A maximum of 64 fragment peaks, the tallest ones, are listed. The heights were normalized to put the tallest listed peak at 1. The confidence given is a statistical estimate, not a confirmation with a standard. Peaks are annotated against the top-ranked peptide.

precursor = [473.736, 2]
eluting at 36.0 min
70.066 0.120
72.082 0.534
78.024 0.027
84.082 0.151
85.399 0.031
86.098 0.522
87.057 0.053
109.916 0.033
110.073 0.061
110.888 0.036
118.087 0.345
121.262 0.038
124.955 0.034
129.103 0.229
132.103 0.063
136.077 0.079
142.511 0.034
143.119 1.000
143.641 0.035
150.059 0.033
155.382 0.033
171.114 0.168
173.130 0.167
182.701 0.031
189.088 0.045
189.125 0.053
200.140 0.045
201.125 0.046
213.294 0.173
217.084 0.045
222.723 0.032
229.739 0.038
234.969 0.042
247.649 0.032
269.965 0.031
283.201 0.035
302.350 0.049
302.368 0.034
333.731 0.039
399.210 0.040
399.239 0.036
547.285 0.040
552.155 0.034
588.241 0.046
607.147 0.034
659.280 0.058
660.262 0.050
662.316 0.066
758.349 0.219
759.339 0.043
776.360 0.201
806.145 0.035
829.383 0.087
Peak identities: 118.087 y1 +V; 189.125 y2 +A; 547.285 y5 +RSD; 662.316 y6 +D; 776.360 y7 +N; 171.114 b2 +GL; 758.349 b7; 829.383 b8 +A; 759.339 y7-NH3; 143.119 a2; 72.082 immonium V; 86.098 immonium L/I; 87.057 immonium N
First choice: GLNDRSDAV
How sure: almost certain, 99%
Modifications: none
Share of listed intensity explained: 60%
Backbone bonds with an ion: 5 of 8
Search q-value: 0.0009
Source protein: Condensin complex subunit 3 (NCAPG, Q9BPX3)
Order not shown by the fragments: G1-L2, R5-D7

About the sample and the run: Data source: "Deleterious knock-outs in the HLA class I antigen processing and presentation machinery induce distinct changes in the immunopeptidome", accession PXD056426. Taxon: Homo sapiens. Sample details: strain: HAP1; material: cultured cells; extract: HLA class I immunopeptides (W6/32 immunoprecipitation). Enzyme field: none; sample not digested. These are HCD spectra acquired on Q Exactive HF.